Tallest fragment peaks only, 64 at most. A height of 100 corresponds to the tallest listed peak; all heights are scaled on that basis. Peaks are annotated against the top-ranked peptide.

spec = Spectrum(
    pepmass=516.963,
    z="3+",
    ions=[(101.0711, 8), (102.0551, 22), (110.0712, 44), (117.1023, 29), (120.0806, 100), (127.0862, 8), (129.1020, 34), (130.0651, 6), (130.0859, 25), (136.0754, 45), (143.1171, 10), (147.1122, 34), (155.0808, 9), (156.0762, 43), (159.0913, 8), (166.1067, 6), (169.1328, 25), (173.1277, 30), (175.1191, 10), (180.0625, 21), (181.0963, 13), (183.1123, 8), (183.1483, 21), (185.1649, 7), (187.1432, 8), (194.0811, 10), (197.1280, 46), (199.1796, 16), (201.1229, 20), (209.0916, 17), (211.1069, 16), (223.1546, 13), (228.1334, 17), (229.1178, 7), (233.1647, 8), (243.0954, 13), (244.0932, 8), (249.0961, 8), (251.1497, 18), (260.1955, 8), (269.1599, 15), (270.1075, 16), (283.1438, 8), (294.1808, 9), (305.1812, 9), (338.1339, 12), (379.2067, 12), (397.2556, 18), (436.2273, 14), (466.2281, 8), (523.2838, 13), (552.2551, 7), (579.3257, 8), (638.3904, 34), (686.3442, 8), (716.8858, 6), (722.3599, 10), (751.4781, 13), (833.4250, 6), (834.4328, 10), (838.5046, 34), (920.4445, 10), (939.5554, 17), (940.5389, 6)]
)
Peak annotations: 147.1122 y1 | 260.1955 y2 | 397.2556 y3 | 638.3904 y5 | 751.4781 y6 | 838.5046 y7 | 939.5554 y8 | 228.1334 b2 | 129.1020 y1-H2O | 130.0859 y1-NH3 | 716.8858 y13-NH3²⁺ | 211.1069 b2-NH3 | 270.1075 internal DGP | 379.2067 internal LQH | 101.0711 immonium Q | 110.0712 immonium H
Peptide matches:
1. VQDGPLTSILQHIK: very high, 99%
Chemical formula: C69H117N19O21
Monoisotopic mass: 1547.8671 Da
Share of listed intensity explained: 30%
Observed mass: 1547.867 Da

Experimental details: The digesting enzyme was trypsin. Instrument for these spectra: Q Exactive. Processing: isotope clusters collapsed and converted to charge 1; other peaks left as measured.